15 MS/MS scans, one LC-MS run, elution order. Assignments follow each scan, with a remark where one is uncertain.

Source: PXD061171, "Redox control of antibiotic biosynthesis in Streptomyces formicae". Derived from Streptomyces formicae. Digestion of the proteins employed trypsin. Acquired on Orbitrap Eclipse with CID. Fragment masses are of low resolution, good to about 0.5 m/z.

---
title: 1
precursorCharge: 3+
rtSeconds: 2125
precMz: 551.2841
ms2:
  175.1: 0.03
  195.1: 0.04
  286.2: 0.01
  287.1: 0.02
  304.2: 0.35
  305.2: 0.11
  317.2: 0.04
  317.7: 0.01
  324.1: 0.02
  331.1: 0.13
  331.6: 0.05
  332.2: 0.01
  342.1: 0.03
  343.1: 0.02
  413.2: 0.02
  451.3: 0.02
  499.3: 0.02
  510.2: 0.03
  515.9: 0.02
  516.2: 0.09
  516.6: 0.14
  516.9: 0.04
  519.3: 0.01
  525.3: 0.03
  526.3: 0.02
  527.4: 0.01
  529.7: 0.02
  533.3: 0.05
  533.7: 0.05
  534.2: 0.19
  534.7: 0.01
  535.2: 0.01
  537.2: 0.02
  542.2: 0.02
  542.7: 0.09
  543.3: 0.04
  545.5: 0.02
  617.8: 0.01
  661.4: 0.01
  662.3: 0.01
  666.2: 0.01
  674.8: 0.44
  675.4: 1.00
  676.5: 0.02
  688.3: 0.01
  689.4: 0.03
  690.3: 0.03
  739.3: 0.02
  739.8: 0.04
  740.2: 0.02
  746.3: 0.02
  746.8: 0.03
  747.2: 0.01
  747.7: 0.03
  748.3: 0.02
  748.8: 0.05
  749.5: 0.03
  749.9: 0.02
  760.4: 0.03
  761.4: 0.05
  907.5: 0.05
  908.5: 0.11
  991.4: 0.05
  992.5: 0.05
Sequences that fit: {"[+304.2071]-RAEPPYSGADER": 0.80}
What each peak is:
b10 2+ 674.8
y2 304.2
b3 2+ 331.1
y9 991.4
y1 175.1
b11 2+ 739.3

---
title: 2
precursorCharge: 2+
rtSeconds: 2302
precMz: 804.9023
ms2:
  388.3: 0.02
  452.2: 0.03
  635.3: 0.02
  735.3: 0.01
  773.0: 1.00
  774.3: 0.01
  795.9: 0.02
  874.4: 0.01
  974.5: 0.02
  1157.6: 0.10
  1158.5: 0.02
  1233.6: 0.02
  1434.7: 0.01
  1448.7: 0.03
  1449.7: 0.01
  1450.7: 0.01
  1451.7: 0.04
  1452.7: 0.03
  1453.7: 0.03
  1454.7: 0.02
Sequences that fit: {"[+304.2071]-M[+15.9949]PGELSGGEQQR": 0.90}
Share of listed intensity explained: 16%
What each peak is:
y11 1157.6
b1 452.2
p-H2O 2+ 795.9
b7-H2O 974.5
y11 13C 1158.5
y8 874.4
b11 1434.7
b4 735.3

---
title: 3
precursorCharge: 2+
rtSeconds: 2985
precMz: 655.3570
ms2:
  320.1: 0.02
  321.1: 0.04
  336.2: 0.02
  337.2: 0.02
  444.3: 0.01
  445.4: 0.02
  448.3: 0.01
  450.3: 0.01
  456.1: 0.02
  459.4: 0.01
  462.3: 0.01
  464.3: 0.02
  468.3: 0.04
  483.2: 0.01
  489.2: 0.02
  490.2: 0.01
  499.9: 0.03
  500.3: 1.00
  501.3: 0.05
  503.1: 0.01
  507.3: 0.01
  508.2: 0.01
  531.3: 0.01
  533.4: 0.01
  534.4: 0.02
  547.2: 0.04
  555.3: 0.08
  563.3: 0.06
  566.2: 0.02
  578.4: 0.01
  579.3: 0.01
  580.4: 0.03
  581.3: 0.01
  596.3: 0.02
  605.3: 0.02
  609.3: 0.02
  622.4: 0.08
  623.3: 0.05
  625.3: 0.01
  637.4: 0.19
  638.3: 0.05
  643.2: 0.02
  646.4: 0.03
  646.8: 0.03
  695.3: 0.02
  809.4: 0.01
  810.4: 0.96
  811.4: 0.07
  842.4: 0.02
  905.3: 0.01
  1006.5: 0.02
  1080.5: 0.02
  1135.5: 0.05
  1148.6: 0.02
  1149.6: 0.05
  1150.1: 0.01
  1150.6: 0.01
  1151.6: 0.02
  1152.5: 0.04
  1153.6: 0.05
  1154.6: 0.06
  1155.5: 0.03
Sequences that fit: {"[+304.2071]-YQVDPVER": 0.99}
Share of listed intensity explained: 61%
What each peak is:
y4 500.3
b4 810.4
b4 13C 811.4
b7 1135.5
y4 13C 501.3
b1 468.3
p-H2O 2+ 646.4
b3 695.3
b6 1006.5

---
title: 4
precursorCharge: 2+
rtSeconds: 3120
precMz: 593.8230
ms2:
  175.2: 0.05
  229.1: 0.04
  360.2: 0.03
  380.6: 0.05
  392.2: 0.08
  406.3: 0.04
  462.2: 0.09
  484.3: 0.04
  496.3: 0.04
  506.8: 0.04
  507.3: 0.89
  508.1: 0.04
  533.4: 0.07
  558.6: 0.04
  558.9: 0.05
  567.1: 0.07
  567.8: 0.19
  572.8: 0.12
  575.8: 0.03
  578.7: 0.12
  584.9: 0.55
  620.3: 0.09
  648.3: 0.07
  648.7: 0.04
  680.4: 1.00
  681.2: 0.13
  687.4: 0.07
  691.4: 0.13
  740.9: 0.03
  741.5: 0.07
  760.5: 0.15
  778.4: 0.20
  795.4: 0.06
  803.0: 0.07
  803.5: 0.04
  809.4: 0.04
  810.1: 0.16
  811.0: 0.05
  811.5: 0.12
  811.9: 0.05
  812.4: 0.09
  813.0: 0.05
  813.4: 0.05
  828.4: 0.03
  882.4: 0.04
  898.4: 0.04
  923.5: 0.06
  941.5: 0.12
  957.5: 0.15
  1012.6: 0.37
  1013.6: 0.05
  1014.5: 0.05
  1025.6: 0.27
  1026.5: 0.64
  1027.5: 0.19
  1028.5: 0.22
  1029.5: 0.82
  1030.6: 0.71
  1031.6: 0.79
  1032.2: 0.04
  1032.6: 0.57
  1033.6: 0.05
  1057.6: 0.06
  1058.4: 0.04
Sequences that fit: {"[+304.2071]-SDLASYAR": 0.99}
Share of listed intensity explained: 37%
What each peak is:
y6 680.4
b2 507.3
p-H2O 2+ 584.9
b7 1012.6
b5 778.4
b5-H2O 760.5
y6 13C 681.2
b4 691.4
b6 941.5
b3 620.3
b6-H2O 923.5
y7 795.4
b7 13C 1013.6
y1 175.2
b2 13C 508.1
y4 496.3
y2-NH3 229.1

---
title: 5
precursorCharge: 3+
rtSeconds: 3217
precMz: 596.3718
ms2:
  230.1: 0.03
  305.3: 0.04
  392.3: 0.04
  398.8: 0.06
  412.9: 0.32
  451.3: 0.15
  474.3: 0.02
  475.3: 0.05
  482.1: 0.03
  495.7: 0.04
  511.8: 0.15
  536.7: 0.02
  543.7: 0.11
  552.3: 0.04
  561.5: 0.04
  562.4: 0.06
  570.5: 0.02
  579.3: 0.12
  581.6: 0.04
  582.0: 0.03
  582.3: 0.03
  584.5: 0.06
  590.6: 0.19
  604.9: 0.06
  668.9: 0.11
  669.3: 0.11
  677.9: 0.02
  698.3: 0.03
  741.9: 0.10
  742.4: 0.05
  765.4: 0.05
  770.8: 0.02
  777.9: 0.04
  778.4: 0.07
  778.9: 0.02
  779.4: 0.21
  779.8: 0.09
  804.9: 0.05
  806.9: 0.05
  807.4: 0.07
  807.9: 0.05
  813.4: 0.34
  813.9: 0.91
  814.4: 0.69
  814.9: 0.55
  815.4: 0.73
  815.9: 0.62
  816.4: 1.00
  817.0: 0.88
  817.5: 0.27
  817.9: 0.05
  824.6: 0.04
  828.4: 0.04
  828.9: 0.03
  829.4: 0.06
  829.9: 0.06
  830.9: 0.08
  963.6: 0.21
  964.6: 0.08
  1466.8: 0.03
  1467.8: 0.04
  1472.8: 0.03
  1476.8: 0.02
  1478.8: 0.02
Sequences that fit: {"[+304.2071]-SK[+304.2071]PTWQK[+304.2071]": 0.90}
Share of listed intensity explained: 17%
What each peak is:
b2 2+ 412.9
y5 963.6
p-H2O 3+ 590.6
b4 2+ 511.8
y1 451.3
y2 579.3
b6 2+ 668.9
y5 13C 964.6
b2-NH3 807.4
y2-NH3 562.4
b5 2+ 604.9
y3 765.4
b2 824.6
b1 392.3

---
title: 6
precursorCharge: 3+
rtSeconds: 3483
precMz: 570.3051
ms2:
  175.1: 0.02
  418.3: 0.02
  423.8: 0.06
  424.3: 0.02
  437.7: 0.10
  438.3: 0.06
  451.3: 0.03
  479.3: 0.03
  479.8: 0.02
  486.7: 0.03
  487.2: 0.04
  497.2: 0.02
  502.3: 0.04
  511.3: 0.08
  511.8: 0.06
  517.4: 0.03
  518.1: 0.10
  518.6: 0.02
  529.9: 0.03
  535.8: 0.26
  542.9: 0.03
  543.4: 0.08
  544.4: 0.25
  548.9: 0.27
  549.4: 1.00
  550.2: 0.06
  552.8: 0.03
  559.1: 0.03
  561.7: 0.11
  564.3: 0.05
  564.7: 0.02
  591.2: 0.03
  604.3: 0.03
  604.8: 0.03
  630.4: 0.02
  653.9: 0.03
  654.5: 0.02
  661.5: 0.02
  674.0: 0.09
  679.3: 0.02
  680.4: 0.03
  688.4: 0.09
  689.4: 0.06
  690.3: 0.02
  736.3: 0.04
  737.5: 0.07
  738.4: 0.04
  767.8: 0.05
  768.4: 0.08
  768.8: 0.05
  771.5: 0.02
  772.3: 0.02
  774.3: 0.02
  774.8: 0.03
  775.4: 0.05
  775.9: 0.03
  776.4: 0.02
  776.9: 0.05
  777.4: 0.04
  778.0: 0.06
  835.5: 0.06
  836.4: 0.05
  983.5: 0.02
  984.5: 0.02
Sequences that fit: {"[+304.2071]-LVYGHM[+15.9949]GEVLDR": 0.90}
Share of listed intensity explained: 12%
What each peak is:
b5 2+ 437.7
y6 688.4
b4 737.5
y7 835.5
b4 13C 738.4
y4 502.3
b2 517.4
b8 2+ 604.3
b9 2+ 653.9
b3 680.4
y1 175.1

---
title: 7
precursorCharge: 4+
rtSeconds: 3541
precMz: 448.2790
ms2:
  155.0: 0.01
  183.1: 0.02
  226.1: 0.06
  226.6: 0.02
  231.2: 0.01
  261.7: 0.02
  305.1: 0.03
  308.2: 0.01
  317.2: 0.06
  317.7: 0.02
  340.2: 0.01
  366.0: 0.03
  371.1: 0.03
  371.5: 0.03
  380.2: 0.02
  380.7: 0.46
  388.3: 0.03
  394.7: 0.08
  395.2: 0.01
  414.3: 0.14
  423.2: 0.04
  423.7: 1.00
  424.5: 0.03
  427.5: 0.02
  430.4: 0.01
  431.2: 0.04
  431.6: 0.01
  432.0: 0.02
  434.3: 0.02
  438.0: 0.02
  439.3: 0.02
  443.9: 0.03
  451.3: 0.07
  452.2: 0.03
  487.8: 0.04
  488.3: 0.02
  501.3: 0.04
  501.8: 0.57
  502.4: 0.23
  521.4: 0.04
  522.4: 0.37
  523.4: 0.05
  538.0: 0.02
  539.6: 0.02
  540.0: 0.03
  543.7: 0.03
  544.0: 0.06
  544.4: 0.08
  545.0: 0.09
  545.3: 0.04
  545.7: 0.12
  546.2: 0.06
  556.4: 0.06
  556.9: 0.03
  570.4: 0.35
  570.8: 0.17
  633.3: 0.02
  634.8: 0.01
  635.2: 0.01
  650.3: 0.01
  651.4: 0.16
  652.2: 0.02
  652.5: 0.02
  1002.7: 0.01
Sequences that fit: {"[+304.2071]-RFAPLLHEAK[+304.2071]": 0.99}
Share of listed intensity explained: 61%
What each peak is:
b8 3+ 423.7
b6 2+ 501.8
b7 3+ 380.7
y2 522.4
b7 2+ 570.4
y3 651.4
y4 2+ 394.7
y1 2+ 226.1
y7 2+ 556.4
y2 13C 523.4
y3-H2O 633.3
y3 13C 652.2

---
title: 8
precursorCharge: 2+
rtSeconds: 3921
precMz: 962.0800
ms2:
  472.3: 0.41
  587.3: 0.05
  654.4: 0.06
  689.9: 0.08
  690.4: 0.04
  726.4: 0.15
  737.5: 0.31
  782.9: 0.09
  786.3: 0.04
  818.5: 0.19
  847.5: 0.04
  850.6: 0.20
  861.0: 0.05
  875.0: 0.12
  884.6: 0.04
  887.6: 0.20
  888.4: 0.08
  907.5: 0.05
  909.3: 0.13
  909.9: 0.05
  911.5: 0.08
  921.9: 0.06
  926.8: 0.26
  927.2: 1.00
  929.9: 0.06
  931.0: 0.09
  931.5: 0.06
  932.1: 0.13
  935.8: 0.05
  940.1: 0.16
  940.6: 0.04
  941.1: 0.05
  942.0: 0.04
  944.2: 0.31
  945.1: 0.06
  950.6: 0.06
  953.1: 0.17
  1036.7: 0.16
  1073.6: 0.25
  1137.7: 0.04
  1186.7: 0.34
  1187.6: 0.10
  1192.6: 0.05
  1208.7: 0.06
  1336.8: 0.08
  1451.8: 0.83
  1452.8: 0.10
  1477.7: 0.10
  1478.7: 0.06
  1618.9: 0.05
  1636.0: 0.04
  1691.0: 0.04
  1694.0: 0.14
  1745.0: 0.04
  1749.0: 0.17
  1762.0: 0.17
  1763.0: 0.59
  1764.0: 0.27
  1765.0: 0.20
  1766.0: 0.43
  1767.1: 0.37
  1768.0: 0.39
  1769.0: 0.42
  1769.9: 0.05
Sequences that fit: {"[+304.2071]-K[+304.2071]LGETAQDLALR": 0.99}
Share of listed intensity explained: 40%
What each peak is:
b8 1451.8
y4 472.3
y11 1186.7
b1 737.5
y10 1073.6
y8 887.6
b2 850.6
b10 2+ 818.5
p-H2O 2+ 953.1
b11 1749.0
b4 1036.7
b8 2+ 726.4
b11 2+ 875.0
y11 13C 1187.6
b8 13C 1452.8
b9 2+ 782.9
y8 13C 888.4
b7 1336.8
b6 1208.7
y5 587.3
b3 907.5
b10-NH3 1618.9
b10 1636.0
y7 786.3
b5 1137.7

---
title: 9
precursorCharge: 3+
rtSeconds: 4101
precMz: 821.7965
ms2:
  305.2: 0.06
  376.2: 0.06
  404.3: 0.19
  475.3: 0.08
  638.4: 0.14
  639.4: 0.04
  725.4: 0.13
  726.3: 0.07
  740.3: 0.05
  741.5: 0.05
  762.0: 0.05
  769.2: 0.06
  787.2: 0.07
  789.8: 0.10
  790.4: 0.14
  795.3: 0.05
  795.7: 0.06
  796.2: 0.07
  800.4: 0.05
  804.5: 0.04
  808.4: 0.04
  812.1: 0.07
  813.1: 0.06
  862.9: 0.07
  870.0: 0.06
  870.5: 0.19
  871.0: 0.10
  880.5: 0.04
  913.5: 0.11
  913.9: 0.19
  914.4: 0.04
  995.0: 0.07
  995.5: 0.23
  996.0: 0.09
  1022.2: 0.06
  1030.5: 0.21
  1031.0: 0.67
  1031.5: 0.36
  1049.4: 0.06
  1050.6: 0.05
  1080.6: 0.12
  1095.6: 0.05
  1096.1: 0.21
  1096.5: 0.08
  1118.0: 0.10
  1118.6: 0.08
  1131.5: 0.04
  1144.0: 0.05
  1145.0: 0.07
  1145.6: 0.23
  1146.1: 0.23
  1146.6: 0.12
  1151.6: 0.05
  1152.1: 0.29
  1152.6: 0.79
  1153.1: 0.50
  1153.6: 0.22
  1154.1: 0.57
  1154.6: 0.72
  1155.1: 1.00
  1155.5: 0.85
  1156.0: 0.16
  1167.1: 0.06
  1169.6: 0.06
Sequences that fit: {"[+304.2071]-VAYSPSFGGQVAVRPGVAAAVR": 0.90}
Share of listed intensity explained: 31%
What each peak is:
b9-H2O 1152.6
y21 2+ 1031.0
y10 995.5
b21 2+ 1145.6
b20 2+ 1096.1
y19 2+ 913.9
b1 404.3
y18 2+ 870.5
b3 638.4
b4 725.4
b2 475.3
b4 13C 726.3
y20 2+ 995.0
a1 376.2
y8 740.3
b5-H2O 804.5
b3 13C 639.4

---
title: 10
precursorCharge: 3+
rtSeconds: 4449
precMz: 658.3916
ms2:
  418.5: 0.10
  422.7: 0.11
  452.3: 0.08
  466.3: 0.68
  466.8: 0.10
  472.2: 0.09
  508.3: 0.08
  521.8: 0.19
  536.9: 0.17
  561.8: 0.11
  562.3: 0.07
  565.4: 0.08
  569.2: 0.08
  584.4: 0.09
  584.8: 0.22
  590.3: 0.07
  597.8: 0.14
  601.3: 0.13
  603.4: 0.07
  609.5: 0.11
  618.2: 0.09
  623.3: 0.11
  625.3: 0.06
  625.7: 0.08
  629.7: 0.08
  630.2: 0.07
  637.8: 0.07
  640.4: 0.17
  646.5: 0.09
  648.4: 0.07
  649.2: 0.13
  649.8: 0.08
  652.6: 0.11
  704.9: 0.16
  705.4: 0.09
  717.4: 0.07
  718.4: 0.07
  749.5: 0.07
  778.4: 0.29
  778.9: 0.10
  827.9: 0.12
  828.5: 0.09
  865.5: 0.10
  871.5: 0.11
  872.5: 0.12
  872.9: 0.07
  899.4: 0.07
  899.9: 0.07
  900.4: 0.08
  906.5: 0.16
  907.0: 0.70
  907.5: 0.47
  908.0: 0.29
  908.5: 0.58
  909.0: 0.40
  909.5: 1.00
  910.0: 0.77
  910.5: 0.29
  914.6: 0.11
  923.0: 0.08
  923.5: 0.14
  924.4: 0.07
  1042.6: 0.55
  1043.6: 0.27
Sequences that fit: {"[+304.2071]-LTAQGRPPVALFVSGR": 0.99}
Share of listed intensity explained: 27%
What each peak is:
b6 2+ 466.3
y10 1042.6
y15 2+ or b12 2+ 778.4
y10 13C 1043.6
y10 2+ 521.8
b11 2+ 704.9
b13 2+ 827.9
b6-NH3 914.6
p-H2O 3+ 652.6
b14 2+ 871.5
b1 or y4 418.5
y5 565.4
b4 718.4
b15 2+ 899.9
b3 590.3
a3 562.3
b10 2+ 648.4
y7 749.5

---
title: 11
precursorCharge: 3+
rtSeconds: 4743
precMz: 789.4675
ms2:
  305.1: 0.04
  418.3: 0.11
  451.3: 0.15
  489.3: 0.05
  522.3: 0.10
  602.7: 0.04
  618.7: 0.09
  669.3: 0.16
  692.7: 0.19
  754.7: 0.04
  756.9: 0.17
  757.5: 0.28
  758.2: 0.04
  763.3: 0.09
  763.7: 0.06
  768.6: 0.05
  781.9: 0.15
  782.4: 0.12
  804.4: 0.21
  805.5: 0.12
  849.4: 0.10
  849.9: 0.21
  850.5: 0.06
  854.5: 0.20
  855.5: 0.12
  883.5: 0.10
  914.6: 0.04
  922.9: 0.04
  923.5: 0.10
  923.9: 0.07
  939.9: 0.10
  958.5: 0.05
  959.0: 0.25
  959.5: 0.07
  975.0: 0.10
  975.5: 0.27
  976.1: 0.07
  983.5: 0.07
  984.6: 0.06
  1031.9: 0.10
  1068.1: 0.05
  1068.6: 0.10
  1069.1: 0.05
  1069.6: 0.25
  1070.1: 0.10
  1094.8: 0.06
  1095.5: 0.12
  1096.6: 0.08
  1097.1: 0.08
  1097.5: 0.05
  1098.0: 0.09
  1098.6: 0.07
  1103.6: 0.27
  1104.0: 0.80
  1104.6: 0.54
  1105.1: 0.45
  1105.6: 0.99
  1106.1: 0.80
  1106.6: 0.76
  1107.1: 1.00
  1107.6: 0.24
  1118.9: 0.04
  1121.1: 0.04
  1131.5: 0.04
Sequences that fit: {"[+304.2071]-IALSDK[+304.2071]FEGQFAK[+304.2071]": 0.90}
Share of listed intensity explained: 25%
What each peak is:
y12 2+ 975.5
b12 2+ 959.0
b10 2+ 849.9
b5 804.4
y5 854.5
b7 2+ 692.7
b8 2+ 756.9
y3 669.3
y8 2+ 781.9
y1 451.3
y5 13C 855.5
b5 13C 805.5
b1 418.3
y2 522.3
b11 2+ 923.5
y11 2+ 939.9
y10 2+ 883.5
b6 2+ 618.7
y6 983.5
b2 489.3

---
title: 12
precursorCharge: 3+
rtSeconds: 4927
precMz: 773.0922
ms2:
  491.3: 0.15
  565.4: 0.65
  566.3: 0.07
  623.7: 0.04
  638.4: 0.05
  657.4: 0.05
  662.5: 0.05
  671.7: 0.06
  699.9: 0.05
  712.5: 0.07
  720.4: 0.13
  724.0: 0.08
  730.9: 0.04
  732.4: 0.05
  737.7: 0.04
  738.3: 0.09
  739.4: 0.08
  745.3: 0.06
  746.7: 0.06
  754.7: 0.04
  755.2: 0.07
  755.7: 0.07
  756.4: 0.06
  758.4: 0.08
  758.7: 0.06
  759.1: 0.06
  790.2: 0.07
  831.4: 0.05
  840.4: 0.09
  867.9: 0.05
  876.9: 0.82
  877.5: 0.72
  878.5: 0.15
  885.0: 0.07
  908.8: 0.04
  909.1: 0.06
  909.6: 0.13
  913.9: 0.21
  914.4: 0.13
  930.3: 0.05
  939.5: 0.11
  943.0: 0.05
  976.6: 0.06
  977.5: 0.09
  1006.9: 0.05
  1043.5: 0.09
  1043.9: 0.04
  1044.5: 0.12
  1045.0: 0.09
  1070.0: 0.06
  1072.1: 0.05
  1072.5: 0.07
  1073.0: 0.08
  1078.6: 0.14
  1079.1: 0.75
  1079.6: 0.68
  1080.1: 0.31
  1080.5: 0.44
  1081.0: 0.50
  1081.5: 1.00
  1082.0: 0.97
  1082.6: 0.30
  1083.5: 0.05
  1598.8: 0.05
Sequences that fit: {"[+304.2071]-WFTAVTLC[+57.0215]RPTDGGK[+304.2071]": 0.99}
Share of listed intensity explained: 22%
What each peak is:
b12 2+ 876.9
y3 565.4
y14 2+ 913.9
b1 491.3
b5 909.6
b9 2+ 720.4
y13 2+ 840.4
y3 13C 566.3
y12 2+ 790.2
y4-H2O 662.5
b2 638.4
y11 2+ 754.7

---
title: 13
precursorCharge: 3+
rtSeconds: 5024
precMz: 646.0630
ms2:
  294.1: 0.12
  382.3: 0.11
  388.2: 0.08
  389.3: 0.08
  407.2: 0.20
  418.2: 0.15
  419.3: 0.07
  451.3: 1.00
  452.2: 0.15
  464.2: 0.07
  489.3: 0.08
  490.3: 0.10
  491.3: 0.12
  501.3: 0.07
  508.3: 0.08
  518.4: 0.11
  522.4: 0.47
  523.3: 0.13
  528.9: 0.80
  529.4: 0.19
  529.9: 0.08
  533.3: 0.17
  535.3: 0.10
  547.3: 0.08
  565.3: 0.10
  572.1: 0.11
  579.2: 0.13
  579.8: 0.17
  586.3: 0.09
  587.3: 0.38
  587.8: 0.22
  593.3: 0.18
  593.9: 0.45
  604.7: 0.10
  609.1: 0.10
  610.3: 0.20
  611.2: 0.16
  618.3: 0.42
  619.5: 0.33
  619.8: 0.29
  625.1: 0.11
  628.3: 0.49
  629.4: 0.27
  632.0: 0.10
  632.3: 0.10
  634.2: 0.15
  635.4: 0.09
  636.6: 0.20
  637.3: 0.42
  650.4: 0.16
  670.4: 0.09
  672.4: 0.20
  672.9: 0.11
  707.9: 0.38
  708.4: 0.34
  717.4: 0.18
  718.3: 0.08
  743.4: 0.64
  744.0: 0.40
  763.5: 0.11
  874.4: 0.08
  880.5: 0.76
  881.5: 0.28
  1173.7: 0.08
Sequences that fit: {"[+304.2071]-AELVYPPVIGAAK[+304.2071]": 0.99}
Share of listed intensity explained: 50%
What each peak is:
y1 451.3
y8 2+ 528.9
b5 880.5
b12 2+ 743.4
y2 522.4
b3 618.3
b8 2+ 587.3
b11 2+ 707.9
b5 13C 881.5
b10 2+ 672.4
y9 2+ 610.3
b4 717.4
y3 593.3
y4 650.4
y1 13C 452.2
y2 13C 523.3
y5 763.5
y5 2+ 382.3
y4-H2O 632.3
b6 2+ 489.3
b8 1173.7
b4 13C 718.3

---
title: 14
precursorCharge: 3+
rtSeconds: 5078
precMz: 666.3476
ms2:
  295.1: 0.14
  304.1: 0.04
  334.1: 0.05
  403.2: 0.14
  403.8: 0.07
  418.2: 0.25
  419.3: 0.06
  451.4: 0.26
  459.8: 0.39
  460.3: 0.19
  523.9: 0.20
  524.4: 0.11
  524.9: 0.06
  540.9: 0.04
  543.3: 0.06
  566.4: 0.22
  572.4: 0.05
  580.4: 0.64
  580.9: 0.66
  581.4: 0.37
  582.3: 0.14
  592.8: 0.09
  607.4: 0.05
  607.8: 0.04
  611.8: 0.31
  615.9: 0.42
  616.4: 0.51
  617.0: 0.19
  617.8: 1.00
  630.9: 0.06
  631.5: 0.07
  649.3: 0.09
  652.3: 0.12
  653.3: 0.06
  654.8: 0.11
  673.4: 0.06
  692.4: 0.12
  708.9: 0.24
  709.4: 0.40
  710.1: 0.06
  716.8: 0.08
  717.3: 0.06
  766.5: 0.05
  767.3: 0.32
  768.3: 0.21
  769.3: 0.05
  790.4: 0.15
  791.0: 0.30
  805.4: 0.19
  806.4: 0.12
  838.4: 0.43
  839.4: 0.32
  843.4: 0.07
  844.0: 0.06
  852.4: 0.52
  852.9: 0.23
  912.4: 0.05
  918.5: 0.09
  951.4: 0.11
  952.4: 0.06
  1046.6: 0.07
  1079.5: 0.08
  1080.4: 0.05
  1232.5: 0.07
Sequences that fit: {"[+304.2071]-GDGSALLQLADAYNER": 0.90}
Share of listed intensity explained: 37%
What each peak is:
b9 2+ 580.4
y7 838.4
b10 2+ 615.9
b7 2+ 459.8
y6 767.3
y3 418.2
b12 2+ 708.9
b8 2+ 523.9
b6 805.4
b13 2+ 790.4
b6 2+ 403.2
y5 652.3
b5 692.4
b6 13C 806.4
y8 951.4
b7 918.5
y9 1079.5
b8 1046.6
y8 13C 952.4
b11 2+ 673.4
y3 13C 419.3
y9 13C 1080.4
y2 304.1

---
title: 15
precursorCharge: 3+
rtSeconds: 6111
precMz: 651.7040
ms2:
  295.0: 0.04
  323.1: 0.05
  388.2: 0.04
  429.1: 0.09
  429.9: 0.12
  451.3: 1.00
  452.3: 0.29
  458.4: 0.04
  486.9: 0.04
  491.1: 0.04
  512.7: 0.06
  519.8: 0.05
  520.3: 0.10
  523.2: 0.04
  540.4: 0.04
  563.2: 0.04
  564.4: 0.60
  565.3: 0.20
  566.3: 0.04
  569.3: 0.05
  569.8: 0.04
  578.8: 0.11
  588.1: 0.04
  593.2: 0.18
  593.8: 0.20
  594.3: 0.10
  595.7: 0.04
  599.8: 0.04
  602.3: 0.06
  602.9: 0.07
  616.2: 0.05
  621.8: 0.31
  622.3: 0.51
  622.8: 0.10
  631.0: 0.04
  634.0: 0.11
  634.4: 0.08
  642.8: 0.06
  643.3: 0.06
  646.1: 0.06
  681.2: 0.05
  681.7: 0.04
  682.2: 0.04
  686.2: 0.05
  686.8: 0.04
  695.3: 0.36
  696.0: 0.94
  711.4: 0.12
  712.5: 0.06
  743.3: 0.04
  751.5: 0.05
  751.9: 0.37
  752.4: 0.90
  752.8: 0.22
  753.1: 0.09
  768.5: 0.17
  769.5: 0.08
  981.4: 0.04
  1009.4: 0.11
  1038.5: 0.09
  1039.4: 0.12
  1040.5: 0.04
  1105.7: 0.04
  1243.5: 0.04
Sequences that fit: {"[+304.2071]-FVDDSLGFGFLK[+304.2071]": 0.99}
Share of listed intensity explained: 48%
What each peak is:
y1 451.3
b11 2+ 752.4
y2 564.4
b9 2+ 622.3
b10 2+ 695.3
b8 2+ 593.8
y2 13C 565.3
y4 768.5
y3 711.4
b7 2+ 520.3
b7 1038.5
y4 13C 769.5
y3 13C 712.5
y5 2+ 458.4
b6 981.4
y6 2+ 486.9